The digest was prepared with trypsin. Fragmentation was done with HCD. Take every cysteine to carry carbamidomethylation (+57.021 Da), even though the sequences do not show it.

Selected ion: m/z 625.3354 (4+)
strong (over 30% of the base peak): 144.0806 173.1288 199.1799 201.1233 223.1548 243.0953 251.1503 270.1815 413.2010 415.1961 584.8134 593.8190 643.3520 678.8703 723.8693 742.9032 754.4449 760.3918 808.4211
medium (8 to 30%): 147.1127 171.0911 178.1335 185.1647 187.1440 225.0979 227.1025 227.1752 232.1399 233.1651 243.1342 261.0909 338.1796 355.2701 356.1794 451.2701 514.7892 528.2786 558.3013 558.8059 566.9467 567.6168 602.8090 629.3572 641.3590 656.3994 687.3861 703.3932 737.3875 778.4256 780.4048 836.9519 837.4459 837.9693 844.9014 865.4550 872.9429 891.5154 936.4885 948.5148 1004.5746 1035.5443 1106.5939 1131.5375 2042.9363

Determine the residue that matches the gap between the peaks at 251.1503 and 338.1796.
Taking the difference yields 87.0293, in agreement with serine (S), residue mass 87.0320.

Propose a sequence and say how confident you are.
  HISLVGGNLHSAVAQMELLLHSAT, 99%

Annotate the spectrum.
{"y(4)": 415.1961, "y(5)": 528.2786, "y(6)": 641.3590, "y(7)": 754.4449, "b(2)": 251.1503, "b(3)": 338.1796, "b(4)": 451.2701, "b(8)": 778.4256, "b(9)": 891.5154, "b(10)(2+)": 514.7892, "b(11)(2+)": 558.3013, "b(12)(2+)": 593.8190, "b(13)(2+)": 643.3520, "b(14)(2+)": 678.8703, "b(15)(2+)": 742.9032, "b(16)(2+)": 808.4211, "b(17)(2+)": 872.9429, "b(12)-H2O(2+)": 584.8134, "a(2)": 223.1548, "int. IS-CO": 173.1288, "int. LL-CO": 199.1799, "int. IS": 201.1233, "int. HS": 225.0979, "int. LL": 227.1752, "int. EL": 243.1342, "int. ME": 261.0909, "int. LVG": 270.1815, "b(11)(2+) iso1": 558.8059}